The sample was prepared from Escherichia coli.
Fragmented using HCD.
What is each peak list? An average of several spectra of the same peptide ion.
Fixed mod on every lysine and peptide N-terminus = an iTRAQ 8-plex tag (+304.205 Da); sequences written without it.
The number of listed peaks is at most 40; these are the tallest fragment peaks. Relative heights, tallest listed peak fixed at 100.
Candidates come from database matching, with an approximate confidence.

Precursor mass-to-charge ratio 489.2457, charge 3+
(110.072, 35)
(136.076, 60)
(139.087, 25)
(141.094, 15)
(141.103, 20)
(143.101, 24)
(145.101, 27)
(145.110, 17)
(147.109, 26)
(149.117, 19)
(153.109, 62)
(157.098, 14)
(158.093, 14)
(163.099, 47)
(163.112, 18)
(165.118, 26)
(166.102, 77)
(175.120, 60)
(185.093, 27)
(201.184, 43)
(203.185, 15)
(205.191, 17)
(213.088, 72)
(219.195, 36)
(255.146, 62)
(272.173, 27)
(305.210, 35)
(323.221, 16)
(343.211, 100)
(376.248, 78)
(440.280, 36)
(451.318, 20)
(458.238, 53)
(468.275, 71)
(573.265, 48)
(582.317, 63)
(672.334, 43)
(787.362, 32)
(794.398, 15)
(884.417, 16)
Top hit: YNPDVDDAPR (confident)
Elemental formula: C56[13C]7H96N17[15N]O22
Monoisotopic mass: 1464.7152 Da
Matched intensity: 55%
Protein match: Succinate dehydrogenase iron-sulfur subunit (sdhB, P07014)
Position in protein: 10-19
Taxon: Escherichia coli
Annotated peaks: [(343.211, "y3"), (213.088, "PD internal"), (468.275, "b1"), (582.317, "b2"), (255.146, "y2-NH3"), (175.120, "y1"), (136.076, "Imm-Y"), (458.238, "y4"), (573.265, "y5"), (672.334, "y6"), (440.280, "a1"), (305.210, "cleaved tag"), (787.362, "y7"), (272.173, "y2"), (185.093, "PD-CO internal"), (884.417, "y8"), (794.398, "b4"), (158.093, "y1-NH3")]